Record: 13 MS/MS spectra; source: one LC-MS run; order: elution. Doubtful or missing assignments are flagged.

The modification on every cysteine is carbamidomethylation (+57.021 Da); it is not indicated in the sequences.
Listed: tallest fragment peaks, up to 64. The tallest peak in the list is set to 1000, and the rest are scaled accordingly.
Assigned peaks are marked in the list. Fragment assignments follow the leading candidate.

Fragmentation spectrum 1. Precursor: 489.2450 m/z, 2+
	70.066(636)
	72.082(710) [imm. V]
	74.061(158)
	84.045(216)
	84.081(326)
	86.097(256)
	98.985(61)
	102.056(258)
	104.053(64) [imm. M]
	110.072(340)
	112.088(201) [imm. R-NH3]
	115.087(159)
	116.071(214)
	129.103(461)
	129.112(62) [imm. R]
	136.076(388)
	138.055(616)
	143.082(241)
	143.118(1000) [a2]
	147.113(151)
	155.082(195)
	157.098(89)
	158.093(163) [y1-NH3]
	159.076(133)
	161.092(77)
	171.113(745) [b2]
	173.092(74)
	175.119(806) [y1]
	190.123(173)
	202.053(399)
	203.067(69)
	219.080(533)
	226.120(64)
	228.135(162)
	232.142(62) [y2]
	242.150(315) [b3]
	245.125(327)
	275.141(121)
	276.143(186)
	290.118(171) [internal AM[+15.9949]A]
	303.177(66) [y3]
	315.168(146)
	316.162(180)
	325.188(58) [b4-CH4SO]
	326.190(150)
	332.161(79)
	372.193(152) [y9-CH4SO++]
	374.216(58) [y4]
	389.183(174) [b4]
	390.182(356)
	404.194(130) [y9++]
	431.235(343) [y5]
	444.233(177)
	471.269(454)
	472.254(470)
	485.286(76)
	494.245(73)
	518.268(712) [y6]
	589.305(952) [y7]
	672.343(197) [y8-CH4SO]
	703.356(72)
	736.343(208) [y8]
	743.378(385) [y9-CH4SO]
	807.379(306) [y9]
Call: AVAM[+15.9949]ASGAAGR
Assignment confidence: very strong
Could also be: none found
Molecular formula: C38H68N14O14S; Error: -0.6 ppm; Matched intensity: 46%; Bonds covered: 9 of 10; Source protein: tRNA (cytidine/uridine-2'-O-)-methyltransferase TrmJ (trmJ, A1B8C1); Residues: 49-59; Neutral mass: 976.475 Da

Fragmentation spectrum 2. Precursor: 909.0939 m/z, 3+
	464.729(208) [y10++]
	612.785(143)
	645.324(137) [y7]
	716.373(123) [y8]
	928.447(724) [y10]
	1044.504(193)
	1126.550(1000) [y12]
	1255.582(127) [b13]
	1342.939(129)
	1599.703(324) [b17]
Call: TGAPEDARLSDAAGGTEPTPDAGSGATPR
Assignment confidence: weak
Could also be: none found
Neutral mass: 2724.260 Da

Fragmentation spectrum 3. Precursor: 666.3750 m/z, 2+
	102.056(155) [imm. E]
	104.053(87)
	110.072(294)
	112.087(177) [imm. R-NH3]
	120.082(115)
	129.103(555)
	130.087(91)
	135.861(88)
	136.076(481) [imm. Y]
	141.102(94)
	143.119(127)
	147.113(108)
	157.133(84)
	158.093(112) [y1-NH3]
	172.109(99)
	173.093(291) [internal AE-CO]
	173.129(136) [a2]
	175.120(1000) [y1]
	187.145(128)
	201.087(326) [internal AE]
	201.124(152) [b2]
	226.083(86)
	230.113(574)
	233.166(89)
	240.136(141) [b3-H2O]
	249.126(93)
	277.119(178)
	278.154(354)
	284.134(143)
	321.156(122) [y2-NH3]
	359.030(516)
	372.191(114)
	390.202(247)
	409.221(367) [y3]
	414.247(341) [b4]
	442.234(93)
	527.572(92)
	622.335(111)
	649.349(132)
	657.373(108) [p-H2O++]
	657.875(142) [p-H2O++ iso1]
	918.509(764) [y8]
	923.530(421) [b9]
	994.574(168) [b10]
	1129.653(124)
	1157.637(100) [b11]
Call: LSGRPVLAEAYR
Assignment confidence: strong
Could also be: none found
Molecular formula: C59H98N18O17; Error: -0.2 ppm; Matched intensity: 53%; Bonds covered: 5 of 11; Source protein: ATP-dependent dethiobiotin synthetase BioD (bioD, A1B658); Residues: 47-58; Neutral mass: 1330.735 Da

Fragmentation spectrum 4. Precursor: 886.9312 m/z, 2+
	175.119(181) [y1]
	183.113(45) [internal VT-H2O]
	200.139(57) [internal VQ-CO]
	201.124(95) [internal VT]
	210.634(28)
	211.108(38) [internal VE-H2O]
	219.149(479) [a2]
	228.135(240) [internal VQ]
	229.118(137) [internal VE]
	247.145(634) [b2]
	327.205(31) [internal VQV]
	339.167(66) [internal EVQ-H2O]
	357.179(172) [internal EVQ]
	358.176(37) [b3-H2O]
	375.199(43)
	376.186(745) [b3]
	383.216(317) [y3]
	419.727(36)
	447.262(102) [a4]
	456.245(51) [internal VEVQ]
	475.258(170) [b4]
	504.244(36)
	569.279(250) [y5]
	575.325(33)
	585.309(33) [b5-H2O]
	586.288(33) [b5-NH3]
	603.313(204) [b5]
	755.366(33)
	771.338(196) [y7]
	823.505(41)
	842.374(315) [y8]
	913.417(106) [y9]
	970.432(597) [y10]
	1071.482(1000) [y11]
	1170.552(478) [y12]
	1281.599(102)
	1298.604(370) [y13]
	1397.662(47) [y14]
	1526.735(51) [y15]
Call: FVEVQVTGAASDADAHR
Assignment confidence: very strong
Could also be: none found
Molecular formula: C75H117N23O27; Error: -0.6 ppm; Matched intensity: 95%; Bonds covered: 12 of 16; Source protein: Arginine biosynthesis bifunctional protein ArgJ (argJ, A1B590); Residues: 342-358; Neutral mass: 1771.848 Da

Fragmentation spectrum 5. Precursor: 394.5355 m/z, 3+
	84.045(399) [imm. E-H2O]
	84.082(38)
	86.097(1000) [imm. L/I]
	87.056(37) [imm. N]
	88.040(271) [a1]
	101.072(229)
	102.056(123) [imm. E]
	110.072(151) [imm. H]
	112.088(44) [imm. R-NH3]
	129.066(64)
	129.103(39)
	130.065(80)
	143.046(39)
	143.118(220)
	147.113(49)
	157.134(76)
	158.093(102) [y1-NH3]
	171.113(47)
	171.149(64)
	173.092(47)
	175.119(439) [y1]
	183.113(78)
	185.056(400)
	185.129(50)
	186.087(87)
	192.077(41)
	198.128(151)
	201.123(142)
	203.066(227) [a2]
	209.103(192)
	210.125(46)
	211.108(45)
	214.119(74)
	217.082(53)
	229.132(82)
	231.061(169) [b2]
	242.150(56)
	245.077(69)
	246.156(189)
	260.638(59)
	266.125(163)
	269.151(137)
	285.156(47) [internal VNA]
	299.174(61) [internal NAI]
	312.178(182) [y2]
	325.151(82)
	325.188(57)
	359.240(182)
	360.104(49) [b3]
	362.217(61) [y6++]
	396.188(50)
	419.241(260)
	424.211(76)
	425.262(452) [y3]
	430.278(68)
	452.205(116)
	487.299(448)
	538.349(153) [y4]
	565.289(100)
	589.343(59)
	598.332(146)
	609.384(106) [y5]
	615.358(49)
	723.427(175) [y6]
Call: DDEVNAILHR
Assignment confidence: very strong
Could also be: none found
Molecular formula: C49H80N16O18; Error: +0.9 ppm; Matched intensity: 47%; Bonds covered: 8 of 9; Source protein: Transcription termination/antitermination protein NusG (nusG, A1B010); Residues: 100-109; Neutral mass: 1180.585 Da
Likely also present: AHGWLQGAIAR (3+, m/z 393.88): b2 = 209.103; y2 = 246.156; b3 = 266.125; y3 = 359.240; y4 = 430.278; b4 = 452.205; y5 = 487.299; b5 = 565.289; y6 = 615.358

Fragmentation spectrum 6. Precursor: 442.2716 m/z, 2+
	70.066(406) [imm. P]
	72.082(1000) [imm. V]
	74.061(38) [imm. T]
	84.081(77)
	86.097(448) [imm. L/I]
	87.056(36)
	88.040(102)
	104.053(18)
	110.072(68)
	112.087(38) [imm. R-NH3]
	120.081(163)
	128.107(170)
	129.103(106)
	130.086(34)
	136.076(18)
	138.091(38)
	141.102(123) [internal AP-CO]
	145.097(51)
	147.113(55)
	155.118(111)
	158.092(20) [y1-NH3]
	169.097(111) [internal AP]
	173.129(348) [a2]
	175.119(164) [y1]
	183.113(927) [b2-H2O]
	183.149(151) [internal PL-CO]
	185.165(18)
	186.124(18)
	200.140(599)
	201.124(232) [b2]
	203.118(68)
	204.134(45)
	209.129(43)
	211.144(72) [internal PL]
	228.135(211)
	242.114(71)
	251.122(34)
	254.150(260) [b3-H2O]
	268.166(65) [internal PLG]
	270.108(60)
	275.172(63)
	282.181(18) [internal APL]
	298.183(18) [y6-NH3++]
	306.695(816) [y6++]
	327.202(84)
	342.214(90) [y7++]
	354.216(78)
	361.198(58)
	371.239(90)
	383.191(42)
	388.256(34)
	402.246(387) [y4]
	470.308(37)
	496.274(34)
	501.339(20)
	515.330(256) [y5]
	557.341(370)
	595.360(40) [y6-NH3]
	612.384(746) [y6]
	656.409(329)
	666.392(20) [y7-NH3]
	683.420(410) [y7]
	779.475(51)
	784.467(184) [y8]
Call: VTAPLGLGR
Assignment confidence: very strong
Could also be: none found
Molecular formula: C39H70N12O11; Error: -0.1 ppm; Matched intensity: 68%; Bonds covered: 6 of 8; Source protein: Transcriptional regulator, LysR family (Pden_4256, A1B9X6); Residues: 96-104; Neutral mass: 882.529 Da
Likely also present: NLVSVPVR (2+, m/z 442.27): b2 = 228.135; b3 = 327.202; y3 = 371.239; y4 = 470.308; y5 = 557.341; y6 = 656.409

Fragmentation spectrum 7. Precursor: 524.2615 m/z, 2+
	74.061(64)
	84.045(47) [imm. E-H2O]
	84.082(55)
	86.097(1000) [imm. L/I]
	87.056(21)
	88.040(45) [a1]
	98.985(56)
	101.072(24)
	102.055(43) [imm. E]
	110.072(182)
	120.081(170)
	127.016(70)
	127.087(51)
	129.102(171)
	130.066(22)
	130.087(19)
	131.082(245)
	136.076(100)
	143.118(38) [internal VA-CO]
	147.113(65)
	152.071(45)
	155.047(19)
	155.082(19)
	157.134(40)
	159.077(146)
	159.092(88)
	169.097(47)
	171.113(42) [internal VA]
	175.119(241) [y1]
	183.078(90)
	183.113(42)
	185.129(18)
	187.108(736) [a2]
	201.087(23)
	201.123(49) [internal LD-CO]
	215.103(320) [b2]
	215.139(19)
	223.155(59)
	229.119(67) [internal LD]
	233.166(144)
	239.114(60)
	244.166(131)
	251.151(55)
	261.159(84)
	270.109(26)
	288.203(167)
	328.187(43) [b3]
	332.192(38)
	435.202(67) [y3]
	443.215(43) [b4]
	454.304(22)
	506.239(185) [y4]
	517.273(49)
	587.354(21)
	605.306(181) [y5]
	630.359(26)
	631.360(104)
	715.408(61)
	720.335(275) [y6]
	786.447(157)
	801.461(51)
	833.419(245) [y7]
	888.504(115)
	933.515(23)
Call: DVLDVAMER
Assignment confidence: very strong
Could also be: none found
Molecular formula: C43H74N12O16S; Error: +1.7 ppm; Matched intensity: 53%; Bonds covered: 6 of 8; Source protein: Uncharacterized protein (Pden_3743, A1B8G6); Residues: 138-146; Neutral mass: 1046.508 Da

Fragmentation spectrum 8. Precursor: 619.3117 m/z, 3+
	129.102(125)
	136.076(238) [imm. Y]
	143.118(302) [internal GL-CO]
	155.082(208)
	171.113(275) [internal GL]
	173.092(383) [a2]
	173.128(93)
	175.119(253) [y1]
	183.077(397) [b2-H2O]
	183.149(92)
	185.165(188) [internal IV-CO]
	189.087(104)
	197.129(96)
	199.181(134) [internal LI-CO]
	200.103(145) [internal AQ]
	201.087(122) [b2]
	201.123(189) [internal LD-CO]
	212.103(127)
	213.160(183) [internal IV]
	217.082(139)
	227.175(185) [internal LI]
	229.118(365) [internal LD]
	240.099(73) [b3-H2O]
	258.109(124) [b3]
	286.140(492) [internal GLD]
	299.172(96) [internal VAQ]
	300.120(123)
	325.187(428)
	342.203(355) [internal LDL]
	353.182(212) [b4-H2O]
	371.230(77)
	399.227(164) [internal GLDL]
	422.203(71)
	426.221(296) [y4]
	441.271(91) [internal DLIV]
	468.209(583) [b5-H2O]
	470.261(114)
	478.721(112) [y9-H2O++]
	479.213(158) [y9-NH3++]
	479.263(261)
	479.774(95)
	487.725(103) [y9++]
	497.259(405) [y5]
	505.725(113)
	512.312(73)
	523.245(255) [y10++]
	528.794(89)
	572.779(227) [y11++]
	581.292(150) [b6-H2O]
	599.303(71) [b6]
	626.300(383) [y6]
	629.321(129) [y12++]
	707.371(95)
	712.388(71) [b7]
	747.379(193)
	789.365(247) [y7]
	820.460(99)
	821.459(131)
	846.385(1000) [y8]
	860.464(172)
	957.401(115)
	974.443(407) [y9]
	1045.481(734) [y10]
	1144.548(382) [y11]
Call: EAGLDLIVAQGYEAGGHR
Assignment confidence: strong
Could also be: none found
Molecular formula: C80H126N24O27; Error: -4.9 ppm; Matched intensity: 77%; Bonds covered: 12 of 17; Source protein: Propionate 3-nitronate monooxygenase (Pden_3785, A1B8K7); Residues: 167-184; Neutral mass: 1854.913 Da

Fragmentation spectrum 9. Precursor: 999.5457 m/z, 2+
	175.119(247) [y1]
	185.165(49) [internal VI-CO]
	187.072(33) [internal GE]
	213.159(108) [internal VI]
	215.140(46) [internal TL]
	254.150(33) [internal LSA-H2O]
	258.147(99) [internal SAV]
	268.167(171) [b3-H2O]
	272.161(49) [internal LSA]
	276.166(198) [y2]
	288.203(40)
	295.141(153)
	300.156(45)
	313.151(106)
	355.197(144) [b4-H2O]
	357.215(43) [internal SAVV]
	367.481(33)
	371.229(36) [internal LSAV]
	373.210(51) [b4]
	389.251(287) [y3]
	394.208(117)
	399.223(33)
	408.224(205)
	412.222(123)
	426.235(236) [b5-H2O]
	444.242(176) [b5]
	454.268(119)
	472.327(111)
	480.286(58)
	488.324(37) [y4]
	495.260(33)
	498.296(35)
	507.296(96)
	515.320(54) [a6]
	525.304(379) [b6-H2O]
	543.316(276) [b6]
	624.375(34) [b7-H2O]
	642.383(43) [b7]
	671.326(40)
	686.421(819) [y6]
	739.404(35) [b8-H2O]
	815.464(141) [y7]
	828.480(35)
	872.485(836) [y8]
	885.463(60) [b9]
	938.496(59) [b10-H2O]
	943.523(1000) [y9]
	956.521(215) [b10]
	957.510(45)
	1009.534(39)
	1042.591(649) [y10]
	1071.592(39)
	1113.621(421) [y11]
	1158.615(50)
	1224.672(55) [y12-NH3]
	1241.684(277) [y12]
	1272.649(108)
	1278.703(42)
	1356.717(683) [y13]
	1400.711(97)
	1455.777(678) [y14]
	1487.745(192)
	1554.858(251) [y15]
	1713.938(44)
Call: ATLSAVVDQAVAGEPTVITR
Assignment confidence: very strong
Could also be: none found
Molecular formula: C86H148N24O30; Error: -1.2 ppm; Matched intensity: 82%; Bonds covered: 15 of 19; Neutral mass: 1997.077 Da

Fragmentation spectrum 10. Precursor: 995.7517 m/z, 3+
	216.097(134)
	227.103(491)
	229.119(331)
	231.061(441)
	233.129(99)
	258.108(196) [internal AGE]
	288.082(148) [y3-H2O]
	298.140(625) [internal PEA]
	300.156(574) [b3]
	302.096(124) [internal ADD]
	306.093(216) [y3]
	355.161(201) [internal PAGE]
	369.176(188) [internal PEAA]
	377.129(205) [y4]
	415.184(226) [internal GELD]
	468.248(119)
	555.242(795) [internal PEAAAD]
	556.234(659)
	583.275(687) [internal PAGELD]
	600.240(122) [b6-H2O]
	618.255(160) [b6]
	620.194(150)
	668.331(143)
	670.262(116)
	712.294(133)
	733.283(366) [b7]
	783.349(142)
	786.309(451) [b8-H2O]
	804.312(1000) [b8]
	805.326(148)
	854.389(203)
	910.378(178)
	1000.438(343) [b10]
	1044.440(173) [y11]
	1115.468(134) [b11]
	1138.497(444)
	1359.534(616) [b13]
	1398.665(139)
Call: IADTGCDAPVDEDPAGELDPEAAADLADDG
Assignment confidence: strong
Could also be: none found
Molecular formula: C121H185N31O55S; Error: -0.7 ppm; Matched intensity: 65%; Bonds covered: 10 of 29; Source protein: Cell division coordinator CpoB (cpoB, A1AZV6); Residues: 280-309; Neutral mass: 2984.233 Da

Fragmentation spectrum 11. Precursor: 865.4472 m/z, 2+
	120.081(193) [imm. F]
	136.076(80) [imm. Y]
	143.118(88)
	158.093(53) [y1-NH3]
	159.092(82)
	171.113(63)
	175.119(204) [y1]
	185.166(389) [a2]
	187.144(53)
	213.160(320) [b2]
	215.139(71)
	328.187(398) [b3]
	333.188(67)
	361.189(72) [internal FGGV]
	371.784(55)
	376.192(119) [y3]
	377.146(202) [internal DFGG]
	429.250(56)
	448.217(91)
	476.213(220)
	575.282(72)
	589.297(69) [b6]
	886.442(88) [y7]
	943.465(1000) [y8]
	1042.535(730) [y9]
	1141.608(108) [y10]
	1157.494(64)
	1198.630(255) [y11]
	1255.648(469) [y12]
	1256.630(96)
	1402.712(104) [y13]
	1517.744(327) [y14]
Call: IVDFGGVVGSFYLNSR
Assignment confidence: very strong
Could also be: none found
Molecular formula: C80H120N20O23; Error: -2.1 ppm; Matched intensity: 83%; Bonds covered: 10 of 15; Source protein: XcbB/CpsF family capsular polysaccharide biosynthesis protein (Pden_5029, A1BC45); Residues: 197-212; Neutral mass: 1728.880 Da

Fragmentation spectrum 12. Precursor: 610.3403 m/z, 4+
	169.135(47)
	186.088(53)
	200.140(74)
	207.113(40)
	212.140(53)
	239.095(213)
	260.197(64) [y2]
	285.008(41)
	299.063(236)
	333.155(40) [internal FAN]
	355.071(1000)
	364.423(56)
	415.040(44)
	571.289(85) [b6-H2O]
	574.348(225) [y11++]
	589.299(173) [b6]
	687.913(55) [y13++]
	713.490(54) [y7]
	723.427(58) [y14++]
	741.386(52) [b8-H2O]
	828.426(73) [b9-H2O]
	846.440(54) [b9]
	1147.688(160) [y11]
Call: TPVGSFLGSFANLPAHELGAIVLK
Assignment confidence: strong
Could also be: none found
Molecular formula: C114H180N28O31; Error: -2.0 ppm; Matched intensity: 37%; Bonds covered: 7 of 23; Source protein: Acetyl-CoA acetyltransferase (phaA, P54810); Residues: 12-35; Neutral mass: 2437.332 Da

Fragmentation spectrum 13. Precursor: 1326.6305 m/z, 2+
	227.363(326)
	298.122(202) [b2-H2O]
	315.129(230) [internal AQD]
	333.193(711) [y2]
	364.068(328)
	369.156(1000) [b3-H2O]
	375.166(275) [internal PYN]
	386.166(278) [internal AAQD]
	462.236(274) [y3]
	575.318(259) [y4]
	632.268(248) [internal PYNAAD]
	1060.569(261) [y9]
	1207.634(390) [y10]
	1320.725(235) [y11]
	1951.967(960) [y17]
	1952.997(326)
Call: EWAAQDPYNAADLFASVEVIEWK
Assignment confidence: strong
Could also be: none found
Molecular formula: C123H174N28O38; Error: -3.0 ppm; Matched intensity: 84%; Bonds covered: 7 of 22; Source protein: YCII-related protein (Pden_2000, A1B3J8); Residues: 65-87; Neutral mass: 2651.246 Da

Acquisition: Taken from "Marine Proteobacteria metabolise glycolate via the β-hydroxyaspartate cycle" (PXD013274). The origin of the sample is Paracoccus denitrificans PD1222. The study asks how marine Proteobacteria assimilate glyoxylate derived from glycolate, and proposes the β-hydroxyaspartate cycle. The proteome of Paracoccus denitrificans grown on glycolate was compared with growth on succinate, with four replicate cultures per carbon source. Mid-exponential cells in minimal medium with succinate or glycolate; SDS lysis with heat and sonication, TCEP reduction, iodoacetamide alkylation, SP3 cleanup, trypsin digestion, C18 desalting; LC-MS/MS on Q Exactive. The sample: strain: PD1222; material: cells; time: mid-exponential phase; extract: SDS lysate, tryptic peptides (SP3). enzyme=trypsin. Data acquired on Q Exactive.